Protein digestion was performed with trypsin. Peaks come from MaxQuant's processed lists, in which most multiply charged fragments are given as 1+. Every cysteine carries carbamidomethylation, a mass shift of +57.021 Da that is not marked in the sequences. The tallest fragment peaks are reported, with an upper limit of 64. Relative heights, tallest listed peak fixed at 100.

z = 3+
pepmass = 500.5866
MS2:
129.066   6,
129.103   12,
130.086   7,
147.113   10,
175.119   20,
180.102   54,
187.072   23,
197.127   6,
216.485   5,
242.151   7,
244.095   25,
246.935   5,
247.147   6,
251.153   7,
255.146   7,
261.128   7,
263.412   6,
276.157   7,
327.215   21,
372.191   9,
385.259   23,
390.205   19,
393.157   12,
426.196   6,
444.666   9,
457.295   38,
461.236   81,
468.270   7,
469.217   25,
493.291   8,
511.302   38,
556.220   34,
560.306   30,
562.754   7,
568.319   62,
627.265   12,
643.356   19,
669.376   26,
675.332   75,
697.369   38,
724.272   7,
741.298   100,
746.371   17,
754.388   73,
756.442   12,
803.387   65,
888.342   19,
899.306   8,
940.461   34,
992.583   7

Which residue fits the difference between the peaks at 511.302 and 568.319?
Peak-to-peak difference 57.017; matches glycine (G), residue mass 57.021.

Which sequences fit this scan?
RLGPSGEGADVANEK
Match confidence: very high, 99%

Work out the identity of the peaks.
y1+ (147.113); y2+ (276.157); y3+ (390.205); y4+ (461.236); y5+ (560.306); y6+ (675.332); y7+ (746.371); y8+ (803.387); b3+ (327.215); b5+ (511.302); b6+ (568.319); b7+ (697.369); b8+ (754.388); b10+ (940.461); y1-H2O+ (129.103); y1-NH3+ (130.086); y3-H2O+ (372.191); b5-H2O+ (493.291); b5-H2O++ (247.147); int GA (129.066); int GE (187.072); int NE (244.095)

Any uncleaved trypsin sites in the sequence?
1 found, after R1.

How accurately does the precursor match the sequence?
Error +0.3 ppm vs. calculated m/z 500.5865.